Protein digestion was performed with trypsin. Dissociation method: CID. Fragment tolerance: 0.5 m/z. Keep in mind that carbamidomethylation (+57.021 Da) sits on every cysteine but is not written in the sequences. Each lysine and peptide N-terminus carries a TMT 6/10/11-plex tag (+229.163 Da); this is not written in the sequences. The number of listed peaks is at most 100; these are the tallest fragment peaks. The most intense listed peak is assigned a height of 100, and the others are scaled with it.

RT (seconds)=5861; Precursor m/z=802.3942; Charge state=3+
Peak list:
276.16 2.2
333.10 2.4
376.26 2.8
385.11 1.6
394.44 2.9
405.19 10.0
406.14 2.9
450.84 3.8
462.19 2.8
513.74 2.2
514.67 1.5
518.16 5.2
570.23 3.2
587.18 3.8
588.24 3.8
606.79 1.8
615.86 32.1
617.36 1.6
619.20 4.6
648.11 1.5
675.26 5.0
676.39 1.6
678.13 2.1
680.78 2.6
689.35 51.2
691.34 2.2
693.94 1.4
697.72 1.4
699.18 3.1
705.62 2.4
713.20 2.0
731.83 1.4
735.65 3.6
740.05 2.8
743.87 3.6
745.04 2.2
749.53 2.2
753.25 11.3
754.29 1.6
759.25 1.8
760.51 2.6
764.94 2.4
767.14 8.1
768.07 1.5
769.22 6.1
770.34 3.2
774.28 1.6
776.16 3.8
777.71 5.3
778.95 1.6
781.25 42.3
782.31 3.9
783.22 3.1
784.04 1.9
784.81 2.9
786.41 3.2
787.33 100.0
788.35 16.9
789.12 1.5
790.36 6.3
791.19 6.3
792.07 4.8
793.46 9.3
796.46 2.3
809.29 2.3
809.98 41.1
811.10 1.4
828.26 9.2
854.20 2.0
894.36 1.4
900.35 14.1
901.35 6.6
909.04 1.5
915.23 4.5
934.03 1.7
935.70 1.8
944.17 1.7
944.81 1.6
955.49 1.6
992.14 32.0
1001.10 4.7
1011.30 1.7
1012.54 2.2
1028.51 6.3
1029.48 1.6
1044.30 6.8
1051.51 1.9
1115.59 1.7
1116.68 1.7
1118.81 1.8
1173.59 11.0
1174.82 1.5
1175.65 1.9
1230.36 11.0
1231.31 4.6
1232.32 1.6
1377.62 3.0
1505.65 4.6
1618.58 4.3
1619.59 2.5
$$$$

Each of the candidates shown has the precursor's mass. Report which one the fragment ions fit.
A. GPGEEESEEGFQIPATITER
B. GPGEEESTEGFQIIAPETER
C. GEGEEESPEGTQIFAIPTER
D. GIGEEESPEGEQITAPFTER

Candidate A.

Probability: 0.99
Explained peaks:
787.33 → y(7)
689.35 → b(11)^2+
809.98 → b(13)^2+
615.86 → b(10)^2+
992.14 → b(17)-H2O^2+
788.35 → y(7) M+1
900.35 → y(8)
753.25 → b(12)^2+
1173.59 → b(9)
1230.36 → b(10)
405.19 → y(3)
828.26 → b(6)
1044.30 → b(8)
901.35 → y(8) M+1
1028.51 → y(9)
769.22 → y(7)-H2O
518.16 → y(4)
1001.10 → b(17)^2+
1505.65 → b(12)
1231.31 → b(10) M+1
619.20 → y(5)
915.23 → b(7)
1618.58 → b(13)
588.24 → y(10)^2+
450.84 → y(8)^2+
570.23 → b(4)
699.18 → b(5)
1377.62 → b(11)
406.14 → y(3) M+1
1619.59 → b(13) M+1
796.46 → precursor-H2O^3+
1029.48 → y(9) M+1